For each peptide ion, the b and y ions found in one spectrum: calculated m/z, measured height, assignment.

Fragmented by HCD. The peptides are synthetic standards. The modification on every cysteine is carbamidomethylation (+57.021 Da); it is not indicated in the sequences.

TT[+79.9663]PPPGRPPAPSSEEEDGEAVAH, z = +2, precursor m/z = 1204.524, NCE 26
156.0768 9 "y(1)"
227.1139 11 "y(2)"
326.1823 5 "y(3)"
397.2194 4 "y(4)"
526.2620 2 "y(5)"
583.2834 13 "y(6)"
698.3104 4 "y(7)"
787.3499 2 "b(7)"
827.3530 2 "y(8)"
889.4030 2 "y(17)^2"
956.3956 1 "y(9)"
966.4401 1 "y(19)^2"
1014.9665 8 "y(20)^2"
1052.4924 1 "b(10)"
1063.4929 100 "y(21)^2"
1126.9890 2 "b(22)^2"
1172.4702 1 "y(11)"
1356.5551 2 "y(13)"
1621.6976 2 "y(16)"

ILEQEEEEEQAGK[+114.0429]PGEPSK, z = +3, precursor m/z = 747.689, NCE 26
227.1754 38 "b(2)"
307.6609 4 "y(6)^2"
331.1976 33 "y(3)"
356.2180 11 "b(3)"
428.7298 3 "y(7)^2"
457.2405 4 "y(8)^2"
484.2766 4 "b(4)"
492.7591 8 "y(9)^2"
517.2617 3 "y(5)"
556.7884 4 "y(10)^2"
613.3192 6 "b(5)"
614.3144 100 "y(6)"
621.3097 3 "y(11)^2"
685.8309 4 "y(12)^2"
742.3618 11 "b(6)"
750.3522 6 "y(13)^2"
814.3759 6 "b(13)^2"
814.8735 14 "y(14)^2"
856.4523 7 "y(7)"
871.4044 7 "b(7)"
879.3948 21 "y(15)^2"
913.4738 29 "y(8)"
943.4241 22 "y(16)^2"
984.5109 18 "y(9)"
1000.4470 6 "b(8)"
1007.9454 73 "y(17)^2"
1064.4874 16 "y(18)^2"
1112.5695 5 "y(10)"
1241.6121 3 "y(11)"
1257.5481 3 "b(10)"

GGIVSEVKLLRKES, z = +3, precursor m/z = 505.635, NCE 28
115.0502 2 "b(2)"
228.1343 17 "b(3)"
327.2027 3 "b(4)"
437.2794 2 "y(7)^2"
486.8137 6 "y(8)^2"
551.3350 6 "y(9)^2"
594.8510 75 "y(10)^2"
632.3726 2 "y(5)"
644.3852 100 "y(11)^2"
700.9272 8 "y(12)^2"
745.4567 3 "y(6)"
873.5516 2 "y(7)"

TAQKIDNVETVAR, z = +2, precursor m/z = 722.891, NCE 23
173.0921 13 "b(2)"
175.1190 8 "y(1)"
246.1561 7 "y(2)"
301.1506 27 "b(3)"
429.2456 22 "b(4)"
446.2722 14 "y(4)"
542.3297 42 "b(5)"
572.8196 57 "y(10)^2"
575.3148 20 "y(5)"
636.8489 86 "y(11)^2"
657.3566 19 "b(6)"
672.3675 20 "y(12)^2"
674.3832 11 "y(6)"
788.4261 27 "y(7)"
870.4680 6 "b(8)"
903.4531 93 "y(8)"
999.5106 4 "b(9)"
1016.5371 100 "y(9)"
1144.6321 35 "y(10)"
1199.6266 4 "b(11)"
1270.6637 5 "b(12)"
1272.6907 4 "y(11)"

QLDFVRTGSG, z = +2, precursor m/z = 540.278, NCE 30
163.0713 12 "y(2)"
220.0928 2 "y(3)"
242.1499 12 "b(2)"
321.1405 4 "y(4)"
357.1768 4 "b(3)"
362.1928 8 "y(7)^2"
380.2110 2 "b(6)^2"
419.7063 2 "y(8)^2"
476.2484 2 "y(9)^2"
477.2416 66 "y(5)"
502.7616 2 "b(9)^2"
576.3100 68 "y(6)"
723.3784 44 "y(7)"
759.4148 4 "b(6)"
838.4053 100 "y(8)"
951.4894 11 "y(9)"

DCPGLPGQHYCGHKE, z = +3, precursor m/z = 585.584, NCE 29
148.0604 7 "y(1)"
276.0649 35 "b(2)"
276.1554 13 "y(2)"
413.2143 2 "y(3)"
430.1391 2 "b(4)"
465.6980 1 "y(7)^2"
470.2358 3 "y(4)"
543.2231 2 "b(5)"
558.2380 3 "y(9)^2"
606.7643 80 "y(10)^2"
630.2664 4 "y(5)"
663.3064 7 "y(11)^2"
691.8171 12 "y(12)^2"
740.3435 100 "y(13)^2"
793.3298 4 "y(6)"
930.3887 4 "y(7)"
1115.4688 2 "y(9)"
1212.5215 9 "y(10)"